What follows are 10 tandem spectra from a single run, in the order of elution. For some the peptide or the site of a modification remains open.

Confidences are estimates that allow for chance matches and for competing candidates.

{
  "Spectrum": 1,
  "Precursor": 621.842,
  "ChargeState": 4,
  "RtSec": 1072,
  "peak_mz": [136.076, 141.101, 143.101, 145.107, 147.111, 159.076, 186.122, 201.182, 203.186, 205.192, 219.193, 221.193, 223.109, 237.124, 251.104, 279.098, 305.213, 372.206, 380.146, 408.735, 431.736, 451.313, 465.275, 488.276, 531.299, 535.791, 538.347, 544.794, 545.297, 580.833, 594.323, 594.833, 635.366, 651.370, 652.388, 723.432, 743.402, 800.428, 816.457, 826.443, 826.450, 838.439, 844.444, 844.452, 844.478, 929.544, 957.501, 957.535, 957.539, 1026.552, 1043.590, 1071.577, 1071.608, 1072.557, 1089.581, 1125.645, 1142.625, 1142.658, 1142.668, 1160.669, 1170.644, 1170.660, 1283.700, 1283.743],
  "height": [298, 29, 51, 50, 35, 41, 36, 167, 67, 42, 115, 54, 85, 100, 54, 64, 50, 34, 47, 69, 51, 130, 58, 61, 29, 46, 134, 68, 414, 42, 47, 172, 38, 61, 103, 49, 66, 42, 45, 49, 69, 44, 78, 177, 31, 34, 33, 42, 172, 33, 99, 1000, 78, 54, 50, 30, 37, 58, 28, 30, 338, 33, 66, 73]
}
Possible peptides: unassigned
Measured neutral mass: 2483.339 Da

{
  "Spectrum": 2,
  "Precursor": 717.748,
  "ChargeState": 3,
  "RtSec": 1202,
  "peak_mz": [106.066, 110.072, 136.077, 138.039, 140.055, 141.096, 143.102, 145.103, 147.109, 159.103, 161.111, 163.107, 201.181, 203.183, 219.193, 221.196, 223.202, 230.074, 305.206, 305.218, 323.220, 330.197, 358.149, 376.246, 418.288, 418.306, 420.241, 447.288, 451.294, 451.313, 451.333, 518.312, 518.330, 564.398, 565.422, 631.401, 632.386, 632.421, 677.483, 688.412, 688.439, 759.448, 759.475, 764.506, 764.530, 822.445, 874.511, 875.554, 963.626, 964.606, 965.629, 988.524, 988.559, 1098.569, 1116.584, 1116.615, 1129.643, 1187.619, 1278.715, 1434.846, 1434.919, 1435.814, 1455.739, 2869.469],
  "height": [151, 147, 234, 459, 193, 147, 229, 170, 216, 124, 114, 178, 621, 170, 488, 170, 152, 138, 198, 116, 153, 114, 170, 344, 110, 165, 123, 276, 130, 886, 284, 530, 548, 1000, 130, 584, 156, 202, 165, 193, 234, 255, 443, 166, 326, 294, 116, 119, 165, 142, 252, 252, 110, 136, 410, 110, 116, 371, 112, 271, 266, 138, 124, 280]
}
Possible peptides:
1. (itraq8)-AAAIGANN(deam)QAAQ(deam)SILK(itraq8) - 0.70
2. (itraq8)-AAAIGAN(deam)NQAAQSILK(itraq8) selected as M+1 - 0.25
Measured neutral mass: 2150.222 Da
What each peak is for the first candidate:
y1 451.31
y2 564.40
y3 677.48
y4 764.53
y6 964.61
y7^2 518.31
y9 1278.72
b1 376.25
b2 447.29
b3 518.33
b4 631.40
b5 688.44
b6 759.48
b8 988.52
b9 1116.58
b10 1187.62
y5-H2O 875.55
b9-H2O 1098.57
NN(deam) internal 230.07

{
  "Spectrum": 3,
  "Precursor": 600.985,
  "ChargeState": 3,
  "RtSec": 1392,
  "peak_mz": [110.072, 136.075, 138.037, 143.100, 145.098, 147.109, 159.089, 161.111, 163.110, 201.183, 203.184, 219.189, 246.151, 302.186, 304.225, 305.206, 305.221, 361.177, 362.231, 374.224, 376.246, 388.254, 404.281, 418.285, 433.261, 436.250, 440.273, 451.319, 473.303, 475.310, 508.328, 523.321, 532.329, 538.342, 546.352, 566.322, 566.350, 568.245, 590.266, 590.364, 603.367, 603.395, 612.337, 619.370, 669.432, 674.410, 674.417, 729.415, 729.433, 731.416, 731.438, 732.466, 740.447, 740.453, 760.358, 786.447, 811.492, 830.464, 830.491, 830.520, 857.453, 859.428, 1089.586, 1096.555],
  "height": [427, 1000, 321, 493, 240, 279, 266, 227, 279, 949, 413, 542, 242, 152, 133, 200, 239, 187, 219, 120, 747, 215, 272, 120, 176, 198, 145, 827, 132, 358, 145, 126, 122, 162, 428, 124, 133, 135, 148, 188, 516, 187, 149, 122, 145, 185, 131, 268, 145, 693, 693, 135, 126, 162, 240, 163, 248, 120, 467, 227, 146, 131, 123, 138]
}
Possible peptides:
1. (itraq8)-APPVAAMVGINN(deam)DAR - 0.50
2. (itraq8)-APPVAAMVGIN(deam)NDAR - 0.10
Localization is not certain.
Measured neutral mass: 1799.933 Da
What each peak is for the first candidate:
y2 246.15
y3 361.18
y7 760.36
y8 859.43
b1 376.25
b2 473.30
b4 669.43
b5 740.45
b6 811.49

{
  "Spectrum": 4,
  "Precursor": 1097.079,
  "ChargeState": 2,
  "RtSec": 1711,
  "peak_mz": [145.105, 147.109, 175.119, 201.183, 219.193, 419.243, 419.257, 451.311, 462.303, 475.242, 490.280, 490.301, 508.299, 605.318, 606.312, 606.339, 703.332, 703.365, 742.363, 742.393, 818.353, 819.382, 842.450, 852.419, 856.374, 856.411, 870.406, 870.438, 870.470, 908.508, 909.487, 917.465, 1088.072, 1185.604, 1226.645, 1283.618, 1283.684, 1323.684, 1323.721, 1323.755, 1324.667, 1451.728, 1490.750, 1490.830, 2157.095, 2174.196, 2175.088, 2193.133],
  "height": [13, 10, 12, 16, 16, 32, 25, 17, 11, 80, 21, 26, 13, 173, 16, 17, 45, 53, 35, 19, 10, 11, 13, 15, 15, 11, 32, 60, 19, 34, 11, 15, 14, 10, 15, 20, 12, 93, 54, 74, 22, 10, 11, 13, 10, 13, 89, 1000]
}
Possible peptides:
1. (itraq8)-NAN(deam)HQPPVLVDLDWNR - 0.98
Mods: an iTRAQ 8-plex tag on the N-terminus and deamidation on N3
Elemental formula: C90[13C]7H149N28[15N]O29
Matched intensity: 67%
Bond coverage: 10 of 15
Measured neutral mass: 2192.143 Da
Order not fixed by the main ion series: P7-L9, V10-D11, L12-D13, W14-N15
What each peak is:
y1 175.12
y3 475.24
y5 703.37
y7 917.47
y10 1226.65
y11 1323.72
y14^2 852.42
b1 419.26
b2 490.30
b3 605.32
b4 742.39
b5 870.44
a2 462.30
a5 842.45
parent-H2O^2 1088.07
parent 2193.13

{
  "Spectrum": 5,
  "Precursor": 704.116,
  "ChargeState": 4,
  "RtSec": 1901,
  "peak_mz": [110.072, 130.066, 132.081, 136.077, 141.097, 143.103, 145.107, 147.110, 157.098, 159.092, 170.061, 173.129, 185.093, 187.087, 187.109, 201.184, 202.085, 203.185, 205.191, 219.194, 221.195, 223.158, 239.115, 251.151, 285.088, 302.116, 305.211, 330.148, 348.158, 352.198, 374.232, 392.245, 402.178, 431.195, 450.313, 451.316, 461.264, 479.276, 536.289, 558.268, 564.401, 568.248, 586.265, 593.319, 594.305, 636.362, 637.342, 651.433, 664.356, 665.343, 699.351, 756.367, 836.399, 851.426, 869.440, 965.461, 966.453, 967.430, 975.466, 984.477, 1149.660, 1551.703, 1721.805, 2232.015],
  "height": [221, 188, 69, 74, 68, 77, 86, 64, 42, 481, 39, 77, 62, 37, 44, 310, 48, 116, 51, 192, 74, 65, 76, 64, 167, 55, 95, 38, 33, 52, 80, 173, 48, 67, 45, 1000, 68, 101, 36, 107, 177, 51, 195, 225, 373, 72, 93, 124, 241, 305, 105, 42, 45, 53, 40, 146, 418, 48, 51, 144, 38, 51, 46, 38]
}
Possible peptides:
1. (itraq8)-SSN(deam)AWDPSYTHIGIDVNSIK(itraq8) - 0.95
Mods: an iTRAQ 8-plex tag on the N-terminus, deamidation on N3 and an iTRAQ 8-plex tag on K20
Elemental formula: C111[13C]14H193N31[15N]2O40
Matched intensity: 61%
Bond coverage: 13 of 19
Measured neutral mass: 2812.435 Da
Order not fixed by the main ion series: P7-H11, I14-D15, V16-N17
What each peak is:
y1 451.32
y2 564.40
y3 651.43
y8 1149.66
b1 392.25
b2 479.28
b3 594.31
b4 665.34
b5 851.43
b6 966.45
b11 1551.70
b13 1721.81
b15^2 975.47
y4-H2O^2 374.23
b2-H2O 461.26
a4 637.34
PS-CO internal 157.10
PS internal 185.09
TH internal 239.12
HI internal 251.15
WD internal 302.12
PSY-H2O internal 330.15
PSY internal 348.16
THI internal 352.20
YTH internal 402.18
PSYTH internal 586.27
PSYTHI internal 699.35
immonium H 110.07
immonium Y 136.08
immonium W 159.09
intact tag 305.21

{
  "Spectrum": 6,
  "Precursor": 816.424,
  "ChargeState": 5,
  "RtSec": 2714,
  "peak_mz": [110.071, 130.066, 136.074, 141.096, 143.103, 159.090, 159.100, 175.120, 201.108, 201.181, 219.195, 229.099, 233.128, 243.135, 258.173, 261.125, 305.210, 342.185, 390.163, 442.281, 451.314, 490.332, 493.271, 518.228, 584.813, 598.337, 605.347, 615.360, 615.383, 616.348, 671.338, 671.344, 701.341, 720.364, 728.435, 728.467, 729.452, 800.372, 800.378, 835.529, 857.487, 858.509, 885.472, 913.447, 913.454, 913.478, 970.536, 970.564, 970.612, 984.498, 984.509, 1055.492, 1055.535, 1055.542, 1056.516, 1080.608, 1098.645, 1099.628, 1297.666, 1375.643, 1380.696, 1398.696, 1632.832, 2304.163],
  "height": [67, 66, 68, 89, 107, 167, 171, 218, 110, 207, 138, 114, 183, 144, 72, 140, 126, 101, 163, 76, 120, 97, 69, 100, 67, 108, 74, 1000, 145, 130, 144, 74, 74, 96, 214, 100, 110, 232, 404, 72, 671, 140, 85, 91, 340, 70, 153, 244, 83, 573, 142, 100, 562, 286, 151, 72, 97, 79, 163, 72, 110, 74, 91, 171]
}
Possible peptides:
1. (itraq8)-HNDELAALETWDN(deam)GK(itraq8)PYEQSAQIEIPMLVR selected as M+1 - 0.80
Measured neutral mass: 4077.084 Da (M+1 peak)
What each peak is:
y1 175.12
y5 615.36
y6 728.44
y7 857.49
y8 970.56
y9 1098.65
b3 671.34
b4 800.38
b5 913.48
b6 984.51
b7 1055.54
b8^2 584.81
b9 1297.67
b10 1398.70
b15 2304.16
y5-NH3 598.34
y9-H2O 1080.61
b10-H2O 1380.70
a5 885.47
PM internal 229.10
EL internal 243.14
IPM internal 342.19
PYE internal 390.16
immonium H 110.07
immonium Y 136.07
immonium W 159.09
intact tag 305.21

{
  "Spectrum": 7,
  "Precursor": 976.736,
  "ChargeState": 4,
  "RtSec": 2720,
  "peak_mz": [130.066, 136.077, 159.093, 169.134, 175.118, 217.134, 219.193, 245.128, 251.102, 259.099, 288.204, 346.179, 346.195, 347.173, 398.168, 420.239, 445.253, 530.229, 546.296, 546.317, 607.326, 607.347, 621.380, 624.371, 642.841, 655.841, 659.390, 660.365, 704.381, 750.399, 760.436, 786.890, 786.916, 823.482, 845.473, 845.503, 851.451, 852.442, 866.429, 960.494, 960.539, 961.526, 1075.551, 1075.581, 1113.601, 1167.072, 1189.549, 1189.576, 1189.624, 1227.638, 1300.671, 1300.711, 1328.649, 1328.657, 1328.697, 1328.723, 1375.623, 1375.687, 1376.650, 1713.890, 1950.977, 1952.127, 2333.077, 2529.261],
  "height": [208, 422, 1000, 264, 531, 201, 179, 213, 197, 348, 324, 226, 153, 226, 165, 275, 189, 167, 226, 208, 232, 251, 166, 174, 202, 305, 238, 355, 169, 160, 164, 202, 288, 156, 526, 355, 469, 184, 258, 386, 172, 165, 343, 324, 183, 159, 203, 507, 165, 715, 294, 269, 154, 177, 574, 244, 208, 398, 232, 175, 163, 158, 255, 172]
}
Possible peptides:
1. (itraq8)-YRPSSAFNTPFWTTNSGNPVWNN(deam)N(deam)SVLTVGNR - 0.75
2. (itraq8)-YRPSSAFNTPFWTTNSGNPVWN(deam)NN(deam)SVLTVGNR - 0.15
3. (itraq8)-YRPSSAFNTPFWTTNSGNPVWNNN(deam)SVLTVGNR selected as M+1 - 0.05
Measured neutral mass: 3902.915 Da
What each peak is for the first candidate:
y1 175.12
y3 346.18
y4 445.25
y5 546.30
y6 659.39
y8 845.47
y9 960.49
y10 1075.55
y11 1189.58
y12 1375.69
b2 624.37
b7 1113.60
b8 1227.64
b9 1328.70
b11^2 786.92
b18^2 1167.07
b20 2529.26
b2-NH3 607.35
b9-H2O^2 655.84
b10-H2O^2 704.38
PF-CO internal 217.13
PF internal 245.13
immonium Y 136.08
immonium W 159.09

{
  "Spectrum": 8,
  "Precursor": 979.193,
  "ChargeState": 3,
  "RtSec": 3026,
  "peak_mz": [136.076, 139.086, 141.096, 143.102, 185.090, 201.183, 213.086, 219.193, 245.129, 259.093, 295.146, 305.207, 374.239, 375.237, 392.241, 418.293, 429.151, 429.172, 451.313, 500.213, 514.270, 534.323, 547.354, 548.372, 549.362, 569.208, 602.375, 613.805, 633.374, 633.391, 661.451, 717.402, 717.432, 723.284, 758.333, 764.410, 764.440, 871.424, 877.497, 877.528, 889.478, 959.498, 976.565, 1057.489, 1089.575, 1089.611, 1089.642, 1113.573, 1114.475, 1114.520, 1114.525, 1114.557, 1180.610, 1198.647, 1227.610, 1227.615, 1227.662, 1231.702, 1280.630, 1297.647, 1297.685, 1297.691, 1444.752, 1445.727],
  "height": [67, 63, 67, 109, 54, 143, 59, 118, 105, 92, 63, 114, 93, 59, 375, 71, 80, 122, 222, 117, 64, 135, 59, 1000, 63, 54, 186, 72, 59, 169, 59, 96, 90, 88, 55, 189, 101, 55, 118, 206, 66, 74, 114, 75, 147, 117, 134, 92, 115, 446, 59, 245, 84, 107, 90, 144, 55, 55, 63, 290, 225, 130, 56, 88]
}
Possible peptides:
1. (itraq8)-SPIDNGAD(-h2o)GIAFFIAAPDSEIPK(itraq8) - 0.75
Measured neutral mass: 2934.557 Da
What each peak is:
y1 451.31
y2 548.37
y3 661.45
y5 877.53
y7 1089.61
y9 1231.70
b1 392.24
b3 602.38
b4 717.40
b7 959.50
b11 1297.69
b12 1444.75
b11-NH3 1280.63

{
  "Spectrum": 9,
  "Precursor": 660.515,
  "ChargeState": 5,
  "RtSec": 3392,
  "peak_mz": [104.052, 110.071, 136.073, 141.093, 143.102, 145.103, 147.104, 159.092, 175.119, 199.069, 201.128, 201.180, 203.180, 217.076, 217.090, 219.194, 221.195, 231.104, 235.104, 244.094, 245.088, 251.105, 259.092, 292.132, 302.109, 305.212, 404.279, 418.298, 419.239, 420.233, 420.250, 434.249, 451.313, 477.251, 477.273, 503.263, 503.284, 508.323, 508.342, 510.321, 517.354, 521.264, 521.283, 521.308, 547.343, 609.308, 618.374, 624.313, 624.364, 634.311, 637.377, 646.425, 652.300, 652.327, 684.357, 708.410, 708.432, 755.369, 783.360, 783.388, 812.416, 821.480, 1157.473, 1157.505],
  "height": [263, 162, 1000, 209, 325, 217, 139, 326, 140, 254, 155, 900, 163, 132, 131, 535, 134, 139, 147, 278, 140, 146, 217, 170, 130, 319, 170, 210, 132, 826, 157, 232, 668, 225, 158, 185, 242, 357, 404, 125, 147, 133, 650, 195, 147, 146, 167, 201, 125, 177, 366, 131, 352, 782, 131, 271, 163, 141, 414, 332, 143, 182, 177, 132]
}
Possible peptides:
1. (itraq8)-DTMMMGADYYQTESEIASFLAEGK(itraq8) selected as M+2 - 0.80
2. (itraq8)-DTMMMGADYYQ(deam)TESEIASFLAEGK(itraq8) selected as M+1 - 0.10
Either deamidation, or the instrument picked a heavier isotope.
Measured neutral mass: 3297.539 Da (M+2 peak)
What each peak is for the first candidate:
y1 451.31
y2 508.34
y3 637.38
y4 708.41
y5 821.48
b1 420.23
b2 521.28
b3 652.33
b4 783.36
b8 1157.51
b2-H2O 503.28
b3-H2O 634.31
a4 755.37
immonium M 104.05
immonium Y 136.07
intact tag 305.21

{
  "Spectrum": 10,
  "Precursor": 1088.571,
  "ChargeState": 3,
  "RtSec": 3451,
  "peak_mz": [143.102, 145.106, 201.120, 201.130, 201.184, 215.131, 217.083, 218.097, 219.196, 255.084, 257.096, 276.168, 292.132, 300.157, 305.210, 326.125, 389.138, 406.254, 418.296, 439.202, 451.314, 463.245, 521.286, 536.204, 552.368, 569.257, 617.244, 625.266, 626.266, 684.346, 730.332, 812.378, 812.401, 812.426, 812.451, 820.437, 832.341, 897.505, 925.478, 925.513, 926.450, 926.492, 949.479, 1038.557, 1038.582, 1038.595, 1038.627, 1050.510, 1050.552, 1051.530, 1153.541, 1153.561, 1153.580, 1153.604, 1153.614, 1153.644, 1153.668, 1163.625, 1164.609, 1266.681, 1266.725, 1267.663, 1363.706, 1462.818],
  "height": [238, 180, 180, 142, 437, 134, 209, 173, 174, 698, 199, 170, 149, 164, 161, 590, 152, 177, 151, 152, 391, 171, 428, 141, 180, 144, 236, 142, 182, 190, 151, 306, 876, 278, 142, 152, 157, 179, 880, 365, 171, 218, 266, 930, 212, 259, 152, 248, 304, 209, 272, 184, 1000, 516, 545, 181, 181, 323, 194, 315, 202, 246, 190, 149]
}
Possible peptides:
1. (itraq8)-TDYQLIDISEDGFVSLLTEN(-nh3)GNTK(itraq8) - 0.35
2. (itraq8)-TDYQLIDISEDGFVSLLTENGN(-nh3)TK(itraq8) - 0.35
Localization is not certain.
Measured neutral mass: 3262.691 Da
What each peak is for the first candidate:
y1 451.31
y2 552.37
y5 820.44
y6 949.48
y7 1050.55
y8 1163.63
y11 1462.82
b1 406.25
b2 521.29
b3 684.35
b4 812.40
b5 925.48
b6 1038.58
b7 1153.60
b8 1266.68
y22-NH3^2 1363.71
intact tag 305.21

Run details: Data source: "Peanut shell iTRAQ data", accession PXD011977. Taxonomy: Arachis hypogaea. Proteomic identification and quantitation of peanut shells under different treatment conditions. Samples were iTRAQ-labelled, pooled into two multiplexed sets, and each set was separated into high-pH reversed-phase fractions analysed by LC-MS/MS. Sample conditions: run type: fraction series; material: shell; extract: high-pH reversed-phase peptide fraction; itraq channels: mixed treatment conditions. Cleaved with trypsin. Data were collected on TripleTOF 5600.